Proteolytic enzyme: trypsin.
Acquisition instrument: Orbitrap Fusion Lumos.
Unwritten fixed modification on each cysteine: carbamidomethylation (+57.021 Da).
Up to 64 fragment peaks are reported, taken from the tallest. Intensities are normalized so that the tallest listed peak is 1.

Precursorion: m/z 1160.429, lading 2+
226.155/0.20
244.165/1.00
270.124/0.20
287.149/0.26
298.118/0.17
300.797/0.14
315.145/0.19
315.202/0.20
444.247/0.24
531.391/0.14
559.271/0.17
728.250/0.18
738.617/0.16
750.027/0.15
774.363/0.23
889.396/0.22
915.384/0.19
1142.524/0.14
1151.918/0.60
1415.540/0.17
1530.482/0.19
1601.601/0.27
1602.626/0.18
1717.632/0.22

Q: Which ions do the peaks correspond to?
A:
244.17 → y2
1151.92 → parent-NH3^2+
1601.60 → y14
287.15 → a2
444.25 → y4
774.36 → y7
889.40 → y8
226.16 → y2-H2O
315.20 → y3
315.15 → b2
559.27 → y5
298.12 → b2-NH3
1415.54 → y12

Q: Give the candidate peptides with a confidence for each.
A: QWECDGENDCHDQSDEAPK
Match probability: 99%
Lower-ranked matches: none found

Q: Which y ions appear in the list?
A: y2, y3, y4, y5, y7, y8, y12 and y14.

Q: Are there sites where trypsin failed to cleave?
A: Count: 0.

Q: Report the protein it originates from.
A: Prolow-density lipoprotein receptor-related protein 1 (LRP1, Q07954), residues 2875 to 2893.